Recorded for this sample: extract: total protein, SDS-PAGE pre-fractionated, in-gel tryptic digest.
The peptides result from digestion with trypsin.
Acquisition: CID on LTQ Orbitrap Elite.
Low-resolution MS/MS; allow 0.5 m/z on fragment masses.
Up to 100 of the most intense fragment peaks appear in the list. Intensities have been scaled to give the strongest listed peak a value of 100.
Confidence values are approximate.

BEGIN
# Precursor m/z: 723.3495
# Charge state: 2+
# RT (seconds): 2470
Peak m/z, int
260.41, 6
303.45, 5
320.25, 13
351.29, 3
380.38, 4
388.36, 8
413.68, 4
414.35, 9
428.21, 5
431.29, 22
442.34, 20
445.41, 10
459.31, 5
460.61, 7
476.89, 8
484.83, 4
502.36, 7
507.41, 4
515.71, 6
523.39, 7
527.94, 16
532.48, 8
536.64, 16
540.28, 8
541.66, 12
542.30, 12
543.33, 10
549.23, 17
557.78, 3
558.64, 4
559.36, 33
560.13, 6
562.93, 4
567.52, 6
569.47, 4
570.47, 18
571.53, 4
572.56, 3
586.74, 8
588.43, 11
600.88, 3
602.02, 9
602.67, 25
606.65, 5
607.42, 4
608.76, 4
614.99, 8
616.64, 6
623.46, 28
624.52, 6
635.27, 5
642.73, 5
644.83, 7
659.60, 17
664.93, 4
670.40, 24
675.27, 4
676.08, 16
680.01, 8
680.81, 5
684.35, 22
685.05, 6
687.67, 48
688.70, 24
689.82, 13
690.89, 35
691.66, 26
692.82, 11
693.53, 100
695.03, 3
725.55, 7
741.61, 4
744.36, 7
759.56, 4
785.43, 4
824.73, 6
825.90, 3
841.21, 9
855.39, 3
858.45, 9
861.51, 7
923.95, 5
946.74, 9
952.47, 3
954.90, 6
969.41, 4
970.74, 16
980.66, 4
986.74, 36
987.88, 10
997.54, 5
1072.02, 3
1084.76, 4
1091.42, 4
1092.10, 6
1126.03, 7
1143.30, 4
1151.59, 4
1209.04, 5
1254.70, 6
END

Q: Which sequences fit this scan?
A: EAMQQK[+43.0058]QQQQR
Chance of being right: 90%
Next best: none found

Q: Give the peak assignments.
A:
ion	m/z
y2	303.45
y3	431.29
y4	559.36
y5	687.67
y6	858.45
y7	986.74
y9^2+	623.46
b5	588.43
b6	759.56
y3-NH3	414.35
y5-NH3	670.40
b4-H2O	442.34
b5-H2O	570.47
b6-H2O	741.61
b8-H2O	997.54
b10-NH3	1254.70
b5-H2O M+1	571.53
y5 M+1	688.70
y7 M+1	987.88

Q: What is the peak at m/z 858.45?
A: Assignment for m/z 858.45: y6, i.e. the last 6 residues (KQQQQR), charge 1+.

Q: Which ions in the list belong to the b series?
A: b5 and b6.